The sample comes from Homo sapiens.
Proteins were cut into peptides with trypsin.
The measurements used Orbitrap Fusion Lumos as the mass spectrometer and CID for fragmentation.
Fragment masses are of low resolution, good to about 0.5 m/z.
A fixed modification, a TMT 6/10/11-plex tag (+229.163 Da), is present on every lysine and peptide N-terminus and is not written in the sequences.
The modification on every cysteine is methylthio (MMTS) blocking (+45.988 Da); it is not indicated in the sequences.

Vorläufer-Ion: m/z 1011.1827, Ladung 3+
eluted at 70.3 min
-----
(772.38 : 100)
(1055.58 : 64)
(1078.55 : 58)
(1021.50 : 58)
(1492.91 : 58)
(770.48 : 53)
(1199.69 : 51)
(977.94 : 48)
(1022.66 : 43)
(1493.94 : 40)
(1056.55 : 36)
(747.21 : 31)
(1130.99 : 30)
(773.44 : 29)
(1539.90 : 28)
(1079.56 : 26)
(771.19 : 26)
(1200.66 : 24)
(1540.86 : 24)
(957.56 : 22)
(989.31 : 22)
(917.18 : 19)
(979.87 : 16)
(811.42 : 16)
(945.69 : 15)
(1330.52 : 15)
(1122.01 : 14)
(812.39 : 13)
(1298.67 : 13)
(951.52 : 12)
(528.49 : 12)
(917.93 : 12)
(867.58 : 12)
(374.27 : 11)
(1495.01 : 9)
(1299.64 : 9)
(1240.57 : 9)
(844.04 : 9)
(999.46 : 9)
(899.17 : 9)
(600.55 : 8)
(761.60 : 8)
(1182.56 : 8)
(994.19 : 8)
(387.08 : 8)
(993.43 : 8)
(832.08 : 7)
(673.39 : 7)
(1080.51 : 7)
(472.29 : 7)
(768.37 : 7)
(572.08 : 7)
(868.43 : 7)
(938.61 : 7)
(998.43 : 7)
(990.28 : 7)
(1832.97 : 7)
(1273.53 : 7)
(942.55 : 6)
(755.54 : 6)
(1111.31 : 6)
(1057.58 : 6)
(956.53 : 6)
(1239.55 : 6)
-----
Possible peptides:
  GSP[+15.9949]GPP[+15.9949]GPIGPP[+15.9949]GFP[+15.9949]GAVGSP[+15.9949]GLP[+15.9949]GLQGER	very weak, 30%
Observed mass: 3030.526 Da
Matched peaks: b2 374.27, y10^2 528.49, y11^2 572.08, y12^2 600.55, b13^2 673.39, b14^2 747.21, y16-H2O^2 761.60, y16^2 770.48, y7 772.38, y7+i 773.44, b7 811.42, b16^2 832.08, y17^2 844.04, b17^2 or y8-H2O 867.58, b18^2 917.18, y9 942.55, b19^2 945.69, y20^2 977.94, b20-H2O^2 979.87, b20^2 989.31, b9 1021.50, b9+i 1022.66, y10 1055.58, y10+i 1056.55, b10 1078.55, b10+i 1079.56, y23^2 1111.31, b23^2 1130.99, y12-NH3 1182.56, y12 1199.69, y12+i 1200.66, y27^2 1273.53, y13 1298.67, y13+i 1299.64, b14 1492.91, b14+i 1493.94, y16 1539.90, y16+i 1540.86, b18 1832.97